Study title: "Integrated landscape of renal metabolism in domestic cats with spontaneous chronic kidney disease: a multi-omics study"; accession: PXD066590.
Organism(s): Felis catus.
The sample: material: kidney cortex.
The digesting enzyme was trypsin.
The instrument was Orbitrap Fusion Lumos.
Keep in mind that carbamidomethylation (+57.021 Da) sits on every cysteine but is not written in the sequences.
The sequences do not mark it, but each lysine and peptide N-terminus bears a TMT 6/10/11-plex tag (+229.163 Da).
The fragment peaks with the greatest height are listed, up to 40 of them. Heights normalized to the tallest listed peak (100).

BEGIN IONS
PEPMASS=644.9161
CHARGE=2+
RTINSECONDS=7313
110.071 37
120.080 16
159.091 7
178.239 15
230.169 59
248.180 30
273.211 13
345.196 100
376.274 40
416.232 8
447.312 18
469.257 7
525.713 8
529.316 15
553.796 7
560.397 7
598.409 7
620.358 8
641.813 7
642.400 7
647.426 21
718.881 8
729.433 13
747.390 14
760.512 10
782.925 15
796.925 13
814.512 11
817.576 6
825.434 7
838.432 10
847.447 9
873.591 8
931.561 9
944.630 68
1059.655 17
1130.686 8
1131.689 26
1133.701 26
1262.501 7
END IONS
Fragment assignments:
230.169: tag ion
345.196: b1
376.274: y1
416.232: b2
529.316: b3
560.397: y3
729.433: b5
760.512: y5
873.591: y6
944.630: y7
Candidate sequences:
* DAISLAIK (moderate)
* DAILSAIK (very weak)
These differ by one swap of neighbours.